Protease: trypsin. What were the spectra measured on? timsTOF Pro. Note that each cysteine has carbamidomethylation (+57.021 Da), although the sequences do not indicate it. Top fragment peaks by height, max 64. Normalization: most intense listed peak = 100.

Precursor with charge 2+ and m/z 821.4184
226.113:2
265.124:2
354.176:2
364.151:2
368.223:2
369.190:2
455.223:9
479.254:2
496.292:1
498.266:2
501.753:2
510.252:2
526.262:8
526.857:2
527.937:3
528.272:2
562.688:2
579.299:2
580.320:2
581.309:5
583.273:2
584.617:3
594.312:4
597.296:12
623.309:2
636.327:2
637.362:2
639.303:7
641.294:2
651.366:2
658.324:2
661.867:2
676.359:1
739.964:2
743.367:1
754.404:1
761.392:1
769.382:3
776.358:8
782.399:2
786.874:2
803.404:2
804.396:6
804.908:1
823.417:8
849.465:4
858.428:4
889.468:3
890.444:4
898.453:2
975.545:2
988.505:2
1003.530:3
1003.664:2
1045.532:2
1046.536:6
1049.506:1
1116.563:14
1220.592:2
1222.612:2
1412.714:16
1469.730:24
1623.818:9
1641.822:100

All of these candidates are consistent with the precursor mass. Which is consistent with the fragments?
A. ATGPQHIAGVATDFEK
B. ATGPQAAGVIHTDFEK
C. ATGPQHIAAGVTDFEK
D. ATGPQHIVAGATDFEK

Selected: B, ATGPQAAGVIHTDFEK. How many b and y ions match? 7 for A, 13 for B, 7 for C and 7 for D.

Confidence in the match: 0.99
Explained peaks:
mz,ion
354.176,internal-GPQA
364.151,internal-TDF
455.223,b5
498.266,a6
526.262,b6
594.312,y11^2+
597.296,b7
639.303,y5
658.324,y12^2+
776.358,y6
988.505,y8
1003.530,b11
1045.532,y9
1116.563,y10
1412.714,y13
1469.730,y14
1641.822,prec